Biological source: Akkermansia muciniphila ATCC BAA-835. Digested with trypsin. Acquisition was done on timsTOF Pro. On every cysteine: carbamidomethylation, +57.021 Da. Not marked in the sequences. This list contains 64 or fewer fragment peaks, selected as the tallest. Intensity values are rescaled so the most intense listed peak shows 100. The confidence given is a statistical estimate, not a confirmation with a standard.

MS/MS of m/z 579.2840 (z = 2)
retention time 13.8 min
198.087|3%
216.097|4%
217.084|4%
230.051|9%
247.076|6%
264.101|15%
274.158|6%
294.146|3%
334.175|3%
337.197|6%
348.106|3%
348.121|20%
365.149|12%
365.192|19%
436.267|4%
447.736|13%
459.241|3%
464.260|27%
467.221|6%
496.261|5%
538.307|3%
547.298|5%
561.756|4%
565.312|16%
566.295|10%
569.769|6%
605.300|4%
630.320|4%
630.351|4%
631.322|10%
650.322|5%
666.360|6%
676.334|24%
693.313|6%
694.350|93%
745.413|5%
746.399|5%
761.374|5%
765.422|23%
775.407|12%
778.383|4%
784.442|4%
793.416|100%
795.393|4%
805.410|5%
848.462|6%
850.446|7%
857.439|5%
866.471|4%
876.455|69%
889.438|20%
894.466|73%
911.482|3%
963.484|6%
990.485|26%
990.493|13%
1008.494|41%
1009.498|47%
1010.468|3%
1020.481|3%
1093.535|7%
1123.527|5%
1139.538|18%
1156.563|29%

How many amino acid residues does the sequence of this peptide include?
Residue count: 11.

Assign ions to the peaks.
y2 (264.101), y3 (365.149), b4 (365.192), b5 (464.260), b6 (565.312), b7 (694.350), b8 (793.416), b9 (894.466), b9^2 (447.736), y2-NH3 (247.076), y3-NH3 (348.121), b6-H2O (547.298), b7-H2O (676.334), b8-H2O (775.407), b9-H2O (876.455), b10-H2O (990.493), a4 (337.197), a5 (436.267), a8 (765.422), a9 (866.471), internal TN-H2O (198.087), internal TN (216.097), internal HVTE (467.221)

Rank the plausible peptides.
AGVHVTEVTNM, very strong

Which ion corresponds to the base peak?
Ion b8 is the peak at m/z 793.416: the first 8 residues (AGVHVTEV), charge 1+.